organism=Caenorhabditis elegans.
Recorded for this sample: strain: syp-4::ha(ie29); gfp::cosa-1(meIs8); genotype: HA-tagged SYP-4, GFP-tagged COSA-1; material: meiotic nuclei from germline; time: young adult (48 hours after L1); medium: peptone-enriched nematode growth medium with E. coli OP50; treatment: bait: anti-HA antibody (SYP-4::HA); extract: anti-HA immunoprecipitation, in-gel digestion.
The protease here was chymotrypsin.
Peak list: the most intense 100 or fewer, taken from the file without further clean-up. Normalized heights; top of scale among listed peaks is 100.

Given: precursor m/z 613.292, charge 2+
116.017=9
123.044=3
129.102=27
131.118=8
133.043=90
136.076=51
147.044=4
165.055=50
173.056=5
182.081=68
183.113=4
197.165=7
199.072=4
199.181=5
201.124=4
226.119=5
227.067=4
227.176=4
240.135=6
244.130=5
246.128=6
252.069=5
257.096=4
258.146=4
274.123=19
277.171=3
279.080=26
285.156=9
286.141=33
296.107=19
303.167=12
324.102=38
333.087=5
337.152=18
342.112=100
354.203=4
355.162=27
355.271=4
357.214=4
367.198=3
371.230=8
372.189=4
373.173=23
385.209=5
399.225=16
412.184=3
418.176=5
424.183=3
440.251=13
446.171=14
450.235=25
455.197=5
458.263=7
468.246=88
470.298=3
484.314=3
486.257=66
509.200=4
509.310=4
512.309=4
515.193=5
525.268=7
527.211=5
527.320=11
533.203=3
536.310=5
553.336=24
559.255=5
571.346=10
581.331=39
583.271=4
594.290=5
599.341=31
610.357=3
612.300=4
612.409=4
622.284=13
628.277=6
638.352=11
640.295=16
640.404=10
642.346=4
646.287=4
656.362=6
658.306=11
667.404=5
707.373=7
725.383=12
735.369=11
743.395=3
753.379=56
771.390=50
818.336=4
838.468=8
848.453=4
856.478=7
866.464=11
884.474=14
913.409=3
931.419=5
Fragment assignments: 182.081 [y1 +Y]; 342.112 [y2 +C[Carbamidomethyl]]; 455.197 [y3 +L]; 373.173 [b3 +EDK]; 486.257 [b4 +L]; 599.341 [b5 +I]; 656.362 [b6 +G]; 771.390 [b7 +D]; 884.474 [b8 +L]; 324.102 [y2-H2O]; 227.067 [b2-H2O]; 355.162 [b3-H2O]; 468.246 [b4-H2O]; 581.331 [b5-H2O]; 638.352 [b6-H2O]; 753.379 [b7-H2O]; 866.464 [b8-H2O]; 458.263 [a4]; 571.346 [a5]; 743.395 [a7]; 856.478 [a8]; 173.056 [internal-GD]; 199.181 [internal-LI-CO]; 227.176 [internal-LI]; 244.130 [internal-DK]; 246.128 [internal-LC[Carbamidomethyl]-CO]; 274.123 [internal-LC[Carbamidomethyl]]; 286.141 [internal-IGD]; 355.271 [internal-KLI]; 357.214 [internal-DKL]; 399.225 [internal-LIGD]; 446.171 [internal-GDLC[Carbamidomethyl]]; 470.298 [internal-DKLI]; 133.043 [Imm-C(cam)]; 136.076 [Imm-Y]
Leading candidate: EDKLIGDLC[Carbamidomethyl]Y
Probability: 98%
Modified residues: carbamidomethylation on C9 | Calculated mass: 1224.5696 Da | Intensity explained: 63% | Cleavages seen: 7 of 9 | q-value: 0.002 | Taxon: Caenorhabditis elegans | Residues the ladder does not order: E1-K3